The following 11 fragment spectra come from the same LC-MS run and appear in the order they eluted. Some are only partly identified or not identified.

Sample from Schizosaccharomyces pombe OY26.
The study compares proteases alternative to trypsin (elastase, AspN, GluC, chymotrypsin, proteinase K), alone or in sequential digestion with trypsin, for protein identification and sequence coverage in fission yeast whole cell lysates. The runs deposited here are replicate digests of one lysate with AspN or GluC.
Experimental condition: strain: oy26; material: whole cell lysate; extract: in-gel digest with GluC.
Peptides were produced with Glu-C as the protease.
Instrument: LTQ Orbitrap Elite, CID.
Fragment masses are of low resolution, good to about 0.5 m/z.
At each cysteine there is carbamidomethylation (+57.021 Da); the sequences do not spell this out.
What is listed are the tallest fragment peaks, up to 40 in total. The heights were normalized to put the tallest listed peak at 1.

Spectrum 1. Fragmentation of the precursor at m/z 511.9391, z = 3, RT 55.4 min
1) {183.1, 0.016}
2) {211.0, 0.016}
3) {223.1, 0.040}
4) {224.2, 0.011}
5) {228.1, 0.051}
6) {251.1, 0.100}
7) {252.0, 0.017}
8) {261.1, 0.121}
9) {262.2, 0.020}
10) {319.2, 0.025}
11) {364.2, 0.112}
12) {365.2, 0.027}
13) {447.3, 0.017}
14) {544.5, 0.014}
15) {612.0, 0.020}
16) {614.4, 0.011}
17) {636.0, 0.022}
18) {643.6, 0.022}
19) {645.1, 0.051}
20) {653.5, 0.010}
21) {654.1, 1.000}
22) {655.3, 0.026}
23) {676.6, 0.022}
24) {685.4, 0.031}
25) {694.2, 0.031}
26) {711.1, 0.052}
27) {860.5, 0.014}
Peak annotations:
654.1: y11 2+
711.1: y12 2+ +N
228.1: b2 +LN
643.6: b11 2+
Putative IDs:
- LNPRLQVEHPTTE: probable
Explained intensity: 59%
Neutral mass: 1532.795 Da

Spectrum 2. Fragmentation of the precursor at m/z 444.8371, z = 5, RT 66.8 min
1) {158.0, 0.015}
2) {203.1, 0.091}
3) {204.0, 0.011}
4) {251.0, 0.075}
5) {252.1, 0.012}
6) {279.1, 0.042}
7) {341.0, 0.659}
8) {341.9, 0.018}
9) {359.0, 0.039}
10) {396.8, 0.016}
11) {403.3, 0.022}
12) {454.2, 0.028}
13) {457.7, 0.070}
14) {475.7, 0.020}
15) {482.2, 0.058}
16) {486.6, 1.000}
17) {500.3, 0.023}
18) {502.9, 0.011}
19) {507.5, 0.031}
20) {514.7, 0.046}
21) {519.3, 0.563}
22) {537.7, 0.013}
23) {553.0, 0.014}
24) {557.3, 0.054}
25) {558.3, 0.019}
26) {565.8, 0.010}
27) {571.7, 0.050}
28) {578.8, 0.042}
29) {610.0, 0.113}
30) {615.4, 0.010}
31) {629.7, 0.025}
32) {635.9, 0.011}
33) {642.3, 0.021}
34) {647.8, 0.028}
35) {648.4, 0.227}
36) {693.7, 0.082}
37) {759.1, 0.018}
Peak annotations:
403.3: y3 +VRE
500.3: y4 +P
557.3: y5 +G
610.0: y16 3+
648.4: y17 3+ +D
279.1: b2 +FM
482.2: y4-H2O
558.3: y5 isotope
Putative IDs:
- FMDDTSRSIIRNVKGPVRE: probable
Explained intensity: 16%
Neutral mass: 2219.149 Da

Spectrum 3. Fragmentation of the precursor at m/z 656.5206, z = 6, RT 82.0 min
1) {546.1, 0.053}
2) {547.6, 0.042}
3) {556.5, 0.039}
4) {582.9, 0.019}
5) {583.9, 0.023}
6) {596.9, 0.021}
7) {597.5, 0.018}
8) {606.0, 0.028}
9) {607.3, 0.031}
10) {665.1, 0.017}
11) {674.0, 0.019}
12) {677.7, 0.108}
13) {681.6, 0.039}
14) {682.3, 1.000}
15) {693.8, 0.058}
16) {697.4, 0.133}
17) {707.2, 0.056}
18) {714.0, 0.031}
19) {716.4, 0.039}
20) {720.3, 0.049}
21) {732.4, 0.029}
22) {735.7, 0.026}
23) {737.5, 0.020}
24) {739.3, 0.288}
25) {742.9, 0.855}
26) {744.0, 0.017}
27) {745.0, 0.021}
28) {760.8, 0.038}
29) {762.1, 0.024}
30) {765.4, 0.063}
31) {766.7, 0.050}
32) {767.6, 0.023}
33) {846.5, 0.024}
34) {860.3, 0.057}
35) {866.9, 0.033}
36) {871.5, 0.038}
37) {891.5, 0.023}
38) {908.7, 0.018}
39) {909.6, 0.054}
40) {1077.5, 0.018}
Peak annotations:
677.7: b19 3+
720.3: y6-NH3
Putative IDs:
- LINIVTNKNTVPSDKSAFSPSGIRVGTPAMTTRGFKE: possible
Neutral mass: 3933.080 Da

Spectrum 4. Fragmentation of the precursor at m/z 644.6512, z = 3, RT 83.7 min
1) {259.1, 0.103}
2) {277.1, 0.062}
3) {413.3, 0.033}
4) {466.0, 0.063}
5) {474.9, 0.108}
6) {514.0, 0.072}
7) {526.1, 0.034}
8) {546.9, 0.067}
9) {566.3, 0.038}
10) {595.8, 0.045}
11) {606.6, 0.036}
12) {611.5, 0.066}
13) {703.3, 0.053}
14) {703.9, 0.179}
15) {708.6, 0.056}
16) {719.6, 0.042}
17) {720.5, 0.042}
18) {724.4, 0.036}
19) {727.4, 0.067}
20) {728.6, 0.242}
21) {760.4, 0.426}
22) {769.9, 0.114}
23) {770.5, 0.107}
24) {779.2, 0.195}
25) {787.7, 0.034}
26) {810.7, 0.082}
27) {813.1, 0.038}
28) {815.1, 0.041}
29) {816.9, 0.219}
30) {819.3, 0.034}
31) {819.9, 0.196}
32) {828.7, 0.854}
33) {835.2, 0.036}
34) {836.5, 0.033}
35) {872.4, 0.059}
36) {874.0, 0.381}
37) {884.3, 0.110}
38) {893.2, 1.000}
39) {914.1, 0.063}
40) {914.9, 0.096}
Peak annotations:
810.7: y7
708.6: b6
836.5: b7 +K
728.6: b13 2+
779.2: b14 2+ +T
828.7: b15 2+ +V
893.2: b16 2+ +E
769.9: b14-H2O 2+
884.3: b16-H2O 2+
Putative IDs:
- AFKVFDKDGNGYITVEE: probable
Explained intensity: 48%
Neutral mass: 1930.932 Da

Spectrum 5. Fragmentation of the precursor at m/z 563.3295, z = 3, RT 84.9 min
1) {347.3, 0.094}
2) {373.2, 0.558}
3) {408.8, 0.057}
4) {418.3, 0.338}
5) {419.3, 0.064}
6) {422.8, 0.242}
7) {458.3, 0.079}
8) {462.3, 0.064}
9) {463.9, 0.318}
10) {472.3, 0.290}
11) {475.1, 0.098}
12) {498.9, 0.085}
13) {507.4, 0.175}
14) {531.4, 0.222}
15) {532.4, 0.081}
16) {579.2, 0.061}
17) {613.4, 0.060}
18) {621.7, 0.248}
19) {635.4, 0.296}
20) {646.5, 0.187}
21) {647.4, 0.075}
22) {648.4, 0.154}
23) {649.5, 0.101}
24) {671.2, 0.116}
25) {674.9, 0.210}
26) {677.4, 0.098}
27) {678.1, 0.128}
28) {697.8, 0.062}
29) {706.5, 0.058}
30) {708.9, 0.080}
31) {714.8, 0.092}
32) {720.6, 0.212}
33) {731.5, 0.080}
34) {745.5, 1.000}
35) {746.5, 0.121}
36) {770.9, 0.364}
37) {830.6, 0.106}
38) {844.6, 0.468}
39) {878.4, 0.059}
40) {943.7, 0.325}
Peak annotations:
648.4: y6
745.5: y7 +P
373.2: y7 2+
731.5: b7
943.7: b9 +IV
472.3: b9 2+
677.4: b13 2+
720.6: b14 2+ +S
422.8: y8 2+ or b8 2+
770.9: y15 2+ or b15 2+
844.6: b8 or y8
746.5: y7 isotope
Putative IDs:
- FGTKILAIVPGRVSTE: probable
Explained intensity: 52%
Neutral mass: 1686.967 Da

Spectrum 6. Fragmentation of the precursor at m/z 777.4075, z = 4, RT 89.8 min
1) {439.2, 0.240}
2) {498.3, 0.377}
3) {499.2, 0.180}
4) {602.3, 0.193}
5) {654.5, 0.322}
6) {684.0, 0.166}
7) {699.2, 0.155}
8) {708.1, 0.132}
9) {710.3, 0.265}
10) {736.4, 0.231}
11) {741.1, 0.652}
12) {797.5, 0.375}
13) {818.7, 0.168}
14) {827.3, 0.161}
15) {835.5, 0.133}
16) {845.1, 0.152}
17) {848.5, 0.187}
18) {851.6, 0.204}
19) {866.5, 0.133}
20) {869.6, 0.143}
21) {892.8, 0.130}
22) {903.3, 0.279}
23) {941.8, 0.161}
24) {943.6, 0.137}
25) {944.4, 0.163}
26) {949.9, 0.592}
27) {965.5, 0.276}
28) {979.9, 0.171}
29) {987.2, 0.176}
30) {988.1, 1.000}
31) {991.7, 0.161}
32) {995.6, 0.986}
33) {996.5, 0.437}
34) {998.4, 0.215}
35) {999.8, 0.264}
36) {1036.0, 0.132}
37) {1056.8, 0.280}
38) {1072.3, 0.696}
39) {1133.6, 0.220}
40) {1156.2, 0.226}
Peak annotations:
654.5: y6
995.6: y9 +PDE
498.3: y9 2+
797.5: b10
965.5: b12 +PA
1133.6: b14 +PA
845.1: b20 2+
1056.8: b25 2+
996.5: y9 isotope
Putative IDs:
- TAAAAAPAATPAPAPAQTSAPAAALPDEPPKALE: possible
Neutral mass: 3105.601 Da

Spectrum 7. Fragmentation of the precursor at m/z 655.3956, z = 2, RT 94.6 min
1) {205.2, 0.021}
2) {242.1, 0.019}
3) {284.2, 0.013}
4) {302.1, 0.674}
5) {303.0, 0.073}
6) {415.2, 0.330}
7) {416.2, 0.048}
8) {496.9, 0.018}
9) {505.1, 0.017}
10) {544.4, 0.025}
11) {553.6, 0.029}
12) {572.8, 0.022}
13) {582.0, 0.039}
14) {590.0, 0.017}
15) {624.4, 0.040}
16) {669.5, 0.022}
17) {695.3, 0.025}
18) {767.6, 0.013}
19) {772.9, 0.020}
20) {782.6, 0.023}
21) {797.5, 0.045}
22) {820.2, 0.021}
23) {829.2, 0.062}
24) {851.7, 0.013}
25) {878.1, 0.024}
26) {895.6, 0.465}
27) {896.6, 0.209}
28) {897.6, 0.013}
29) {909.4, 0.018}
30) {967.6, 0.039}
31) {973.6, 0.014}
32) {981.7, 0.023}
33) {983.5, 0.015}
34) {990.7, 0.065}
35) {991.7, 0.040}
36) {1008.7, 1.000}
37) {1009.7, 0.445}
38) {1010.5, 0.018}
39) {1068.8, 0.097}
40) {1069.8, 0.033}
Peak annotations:
205.2: y2 +GE
302.1: y3 +P
415.2: y4 +L
797.5: y7 +RLI
896.6: y8 +V
967.6: y9 +A
1068.8: y10 +T
669.5: b6
782.6: b7 +L
895.6: b8 +I
1008.7: b9 +L
582.0: b11 2+ +PG
990.7: b9-H2O
416.2: y4 isotope
897.6: y8 isotope
1009.7: b9 isotope
1069.8: y10 isotope
Putative IDs:
- IQTAVRLILPGE: confident
Explained intensity: 86%
Neutral mass: 1308.777 Da

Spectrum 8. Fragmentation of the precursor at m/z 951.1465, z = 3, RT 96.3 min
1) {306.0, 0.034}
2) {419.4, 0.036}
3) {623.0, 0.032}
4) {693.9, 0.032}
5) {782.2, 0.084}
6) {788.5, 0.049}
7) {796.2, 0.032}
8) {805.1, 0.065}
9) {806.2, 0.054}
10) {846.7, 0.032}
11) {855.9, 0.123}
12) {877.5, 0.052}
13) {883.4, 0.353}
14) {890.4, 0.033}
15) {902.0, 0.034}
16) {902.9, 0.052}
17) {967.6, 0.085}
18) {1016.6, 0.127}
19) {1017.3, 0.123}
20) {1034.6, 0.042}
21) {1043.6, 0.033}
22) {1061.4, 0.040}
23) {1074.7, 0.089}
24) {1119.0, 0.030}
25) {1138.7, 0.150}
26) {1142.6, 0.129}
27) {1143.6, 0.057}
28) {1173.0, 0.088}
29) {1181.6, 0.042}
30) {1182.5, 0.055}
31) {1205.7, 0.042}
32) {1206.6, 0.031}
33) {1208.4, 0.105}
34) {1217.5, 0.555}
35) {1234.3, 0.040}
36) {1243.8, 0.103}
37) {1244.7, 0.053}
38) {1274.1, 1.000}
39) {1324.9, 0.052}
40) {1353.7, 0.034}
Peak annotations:
306.0: y3 +TGE
419.4: y4 +I
805.1: y15 2+
855.9: y16 2+ +T
1061.4: y20 2+
1234.3: y23 2+ +CAD
788.5: b8
1043.6: b10 +RV
1142.6: b11 +V
1243.8: b12 +T
1016.6: b19 2+
1181.6: b22 2+ +DQS
1217.5: b23 2+ +A
1274.1: b24 2+ +I
883.4: b25 3+ +T
1173.0: b22-H2O 2+
782.2: b22-H2O 3+
1208.4: b23-H2O 2+
1244.7: b12 isotope
Putative IDs:
- GTIICADGRVVTPDVHLQVDQSAITGE: confident
Explained intensity: 73%
Neutral mass: 2850.418 Da

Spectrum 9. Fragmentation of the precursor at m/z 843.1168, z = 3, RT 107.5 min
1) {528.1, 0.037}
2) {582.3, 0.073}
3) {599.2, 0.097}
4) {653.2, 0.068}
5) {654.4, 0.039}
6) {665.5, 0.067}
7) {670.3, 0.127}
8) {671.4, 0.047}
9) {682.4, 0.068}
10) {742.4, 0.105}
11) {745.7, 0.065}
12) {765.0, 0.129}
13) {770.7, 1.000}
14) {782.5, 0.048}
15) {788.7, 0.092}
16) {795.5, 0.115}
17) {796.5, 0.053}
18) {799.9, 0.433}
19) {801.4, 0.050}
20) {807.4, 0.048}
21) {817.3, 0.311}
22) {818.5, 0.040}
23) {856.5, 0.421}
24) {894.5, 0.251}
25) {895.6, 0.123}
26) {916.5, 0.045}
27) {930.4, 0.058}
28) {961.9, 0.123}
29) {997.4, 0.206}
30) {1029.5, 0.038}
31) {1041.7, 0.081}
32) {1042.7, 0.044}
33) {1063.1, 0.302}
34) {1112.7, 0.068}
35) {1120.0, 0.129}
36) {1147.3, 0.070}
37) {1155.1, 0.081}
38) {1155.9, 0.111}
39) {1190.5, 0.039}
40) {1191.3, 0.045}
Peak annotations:
817.3: y8
930.4: y9 +L
682.4: b6
795.5: b7 +L
894.5: b8 +V
1041.7: b9 +F
1112.7: b10 +A
742.4: b13 2+ +NKQ
799.9: b14 2+ +D
856.5: b15 2+ +L
961.9: b17 2+ +PN
997.4: b18 2+ +A
1063.1: b19 2+ +M
1120.0: b20 2+ +N
1155.1: b21 2+ +A
770.7: b21 3+
665.5: b6-NH3
796.5: b7 isotope
895.6: b8 isotope
1042.7: b9 isotope
Putative IDs:
- LRDALLLVFANKQDLPNAMNAAE: confident
Explained intensity: 76%
Neutral mass: 2526.329 Da

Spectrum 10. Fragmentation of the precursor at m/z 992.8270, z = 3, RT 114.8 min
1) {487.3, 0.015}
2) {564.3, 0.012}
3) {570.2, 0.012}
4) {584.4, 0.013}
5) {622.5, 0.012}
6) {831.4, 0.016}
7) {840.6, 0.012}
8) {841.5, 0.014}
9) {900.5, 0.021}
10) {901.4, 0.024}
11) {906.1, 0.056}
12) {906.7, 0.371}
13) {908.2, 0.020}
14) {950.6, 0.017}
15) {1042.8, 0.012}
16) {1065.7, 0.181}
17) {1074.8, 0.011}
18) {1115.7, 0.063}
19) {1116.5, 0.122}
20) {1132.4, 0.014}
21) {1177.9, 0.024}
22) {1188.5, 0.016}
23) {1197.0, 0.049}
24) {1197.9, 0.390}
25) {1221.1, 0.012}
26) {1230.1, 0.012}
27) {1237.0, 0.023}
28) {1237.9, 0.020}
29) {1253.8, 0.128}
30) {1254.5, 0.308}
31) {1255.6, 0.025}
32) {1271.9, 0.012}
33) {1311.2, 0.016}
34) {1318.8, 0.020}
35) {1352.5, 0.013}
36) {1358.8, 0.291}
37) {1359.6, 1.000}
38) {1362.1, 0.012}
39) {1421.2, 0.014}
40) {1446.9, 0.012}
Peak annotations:
901.4: y15 2+
1115.7: y19 2+
1197.0: y20 2+ +Y
1253.8: y21 2+ +I
1358.8: y23 2+ +PI
1116.5: b20-H2O 2+
Putative IDs:
- M(+15.99)IPIIYTPTEGDAIKQFSDIYRYPE: probable
Explained intensity: 20%
Neutral mass: 2975.459 Da

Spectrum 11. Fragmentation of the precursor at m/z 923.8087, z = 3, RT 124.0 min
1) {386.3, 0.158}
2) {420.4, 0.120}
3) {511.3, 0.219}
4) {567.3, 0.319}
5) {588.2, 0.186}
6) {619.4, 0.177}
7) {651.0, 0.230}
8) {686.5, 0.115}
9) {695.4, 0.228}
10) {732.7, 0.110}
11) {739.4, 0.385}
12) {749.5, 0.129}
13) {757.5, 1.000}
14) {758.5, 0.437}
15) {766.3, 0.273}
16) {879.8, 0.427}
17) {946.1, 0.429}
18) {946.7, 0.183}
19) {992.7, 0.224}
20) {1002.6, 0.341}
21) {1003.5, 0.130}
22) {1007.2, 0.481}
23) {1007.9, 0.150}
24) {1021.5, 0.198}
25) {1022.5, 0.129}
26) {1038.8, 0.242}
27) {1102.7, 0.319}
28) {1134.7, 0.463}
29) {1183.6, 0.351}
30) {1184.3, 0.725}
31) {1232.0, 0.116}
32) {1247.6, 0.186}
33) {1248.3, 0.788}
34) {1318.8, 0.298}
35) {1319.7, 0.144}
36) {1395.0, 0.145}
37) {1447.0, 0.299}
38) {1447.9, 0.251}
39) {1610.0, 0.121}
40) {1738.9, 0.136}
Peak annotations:
567.3: y4
695.4: y5 +Q
766.3: y6 +A
992.7: y8 +LL
686.5: b7
757.5: b8 +A
946.1: b18 2+
1002.6: b19 2+ +L
1183.6: b22 2+ +AQY
1247.6: b23 2+ +Q
386.3: y3-H2O
749.5: y6-NH3
739.4: b8-H2O
758.5: b8 isotope
Putative IDs:
- FVASPALAPPEVQVDQQLLAQYQQE: probable
Explained intensity: 40%
Neutral mass: 2768.404 Da